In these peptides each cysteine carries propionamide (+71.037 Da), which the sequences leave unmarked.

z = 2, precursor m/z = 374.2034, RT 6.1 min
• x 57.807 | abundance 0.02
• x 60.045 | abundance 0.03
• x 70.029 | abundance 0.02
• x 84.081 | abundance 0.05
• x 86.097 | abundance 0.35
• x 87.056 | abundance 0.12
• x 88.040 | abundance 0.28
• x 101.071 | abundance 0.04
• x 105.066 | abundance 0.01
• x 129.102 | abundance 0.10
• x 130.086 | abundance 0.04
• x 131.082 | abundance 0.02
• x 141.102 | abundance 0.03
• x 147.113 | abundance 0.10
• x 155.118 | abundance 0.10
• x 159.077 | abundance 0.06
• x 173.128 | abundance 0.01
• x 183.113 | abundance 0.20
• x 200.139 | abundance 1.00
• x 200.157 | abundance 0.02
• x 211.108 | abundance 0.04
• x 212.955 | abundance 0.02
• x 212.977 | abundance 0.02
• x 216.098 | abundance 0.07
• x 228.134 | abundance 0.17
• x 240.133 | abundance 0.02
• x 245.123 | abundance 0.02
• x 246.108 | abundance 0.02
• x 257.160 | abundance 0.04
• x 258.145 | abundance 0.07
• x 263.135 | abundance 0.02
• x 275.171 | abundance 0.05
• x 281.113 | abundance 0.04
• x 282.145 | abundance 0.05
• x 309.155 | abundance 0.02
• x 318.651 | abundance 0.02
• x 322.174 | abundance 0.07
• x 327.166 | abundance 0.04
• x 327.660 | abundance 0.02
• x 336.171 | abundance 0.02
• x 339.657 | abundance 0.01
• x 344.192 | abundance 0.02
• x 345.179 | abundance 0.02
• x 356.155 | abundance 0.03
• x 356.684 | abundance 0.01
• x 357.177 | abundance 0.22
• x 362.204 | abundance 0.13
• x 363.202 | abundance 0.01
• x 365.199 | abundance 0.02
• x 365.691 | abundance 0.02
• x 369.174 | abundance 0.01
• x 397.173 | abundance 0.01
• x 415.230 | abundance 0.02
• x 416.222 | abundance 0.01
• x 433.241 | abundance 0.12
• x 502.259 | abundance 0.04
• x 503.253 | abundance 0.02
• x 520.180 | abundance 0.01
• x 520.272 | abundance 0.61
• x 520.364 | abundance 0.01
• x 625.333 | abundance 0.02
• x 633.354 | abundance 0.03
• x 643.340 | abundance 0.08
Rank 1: NLSASQK [0.99]
Elemental formula: C30H54N10O12; Error: -0.0 ppm; Protein match: Cytochrome c oxidase subunit 4 isoform 1, mitochondrial (COX4I1, P00423); Taxon: Bos taurus
Interpreted peaks: 60.045 immonium S; 84.081 immonium K-NH3; 86.097 immonium L/I; 87.056 a(1); 101.071 immonium Q; 129.102 y(1)-H2O; 130.086 y(1)-NH3; 131.082 internal SA-CO; 147.113 y(1); 159.077 internal SA; 200.139 a(2); 211.108 b(2)-NH3; 216.098 internal SQ; 228.134 b(2); 246.108 internal SAS; 257.160 y(2)-H2O; 258.145 y(2)-NH3; 275.171 y(2); 344.192 y(3)-H2O; 345.179 y(3)-NH3; 362.204 y(3); 365.199 precursor-H2O^2; 365.691 precursor-NH3^2; 369.174 b(4)-NH3; 415.230 y(4)-H2O; 433.241 y(4); 502.259 y(5)-H2O; 520.272 y(5); 633.354 y(6)

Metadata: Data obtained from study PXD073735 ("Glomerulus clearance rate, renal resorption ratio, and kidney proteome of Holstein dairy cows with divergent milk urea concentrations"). Species: Bos taurus. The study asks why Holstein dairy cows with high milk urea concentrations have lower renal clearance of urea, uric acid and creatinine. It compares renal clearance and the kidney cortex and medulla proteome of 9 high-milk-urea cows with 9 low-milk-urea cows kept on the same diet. The protease here was trypsin. For these measurements the instrument was Q Exactive HF.